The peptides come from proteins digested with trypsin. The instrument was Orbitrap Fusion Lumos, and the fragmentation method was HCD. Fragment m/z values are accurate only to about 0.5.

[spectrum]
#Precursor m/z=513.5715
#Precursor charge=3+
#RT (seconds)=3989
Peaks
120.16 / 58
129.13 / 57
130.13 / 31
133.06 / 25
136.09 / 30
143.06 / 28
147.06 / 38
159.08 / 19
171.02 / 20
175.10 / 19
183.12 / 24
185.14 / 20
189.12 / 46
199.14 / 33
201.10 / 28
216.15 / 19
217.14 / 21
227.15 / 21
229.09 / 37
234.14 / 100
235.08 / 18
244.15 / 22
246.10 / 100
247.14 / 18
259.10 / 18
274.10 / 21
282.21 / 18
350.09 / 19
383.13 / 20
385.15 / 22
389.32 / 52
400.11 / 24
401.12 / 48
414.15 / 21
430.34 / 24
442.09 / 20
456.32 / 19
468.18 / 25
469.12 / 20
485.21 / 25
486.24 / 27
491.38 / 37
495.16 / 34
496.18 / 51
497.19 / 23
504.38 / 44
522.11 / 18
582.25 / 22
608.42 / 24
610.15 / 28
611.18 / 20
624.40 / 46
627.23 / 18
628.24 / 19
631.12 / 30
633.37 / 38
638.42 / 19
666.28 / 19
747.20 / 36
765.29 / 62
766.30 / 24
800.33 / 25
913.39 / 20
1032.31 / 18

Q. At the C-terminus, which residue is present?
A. Residue: lysine (K).

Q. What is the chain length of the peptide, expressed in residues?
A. Number of residues: 12.

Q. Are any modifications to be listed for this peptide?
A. Yes. To be listed: carbamidomethylation on C1.

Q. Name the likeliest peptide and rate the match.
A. {"C(cam)LEEFLHNFDSK": "99%"}

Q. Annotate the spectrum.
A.
immonium F 120.16
y1-18 129.13
a1 133.06
y1 147.06
y3^2 175.10
y2 234.14
a2 246.10
b2 274.10
b3-18 385.15
b7-18^2 456.32
y4 496.18
y8^2 504.38
b8^2 522.11
y5 610.15
y10^2 633.37
y6 747.20

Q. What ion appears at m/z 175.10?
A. That's y3^2 at m/z 175.10, in other words the last 3 residues (DSK), charge 2+.

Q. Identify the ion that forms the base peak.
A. That's y2 at m/z 234.14, in other words the last 2 residues (SK), charge 1+.

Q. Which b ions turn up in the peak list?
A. b2 and b8.

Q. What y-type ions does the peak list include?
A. y1, y2, y3, y4, y5, y6, y8 and y10.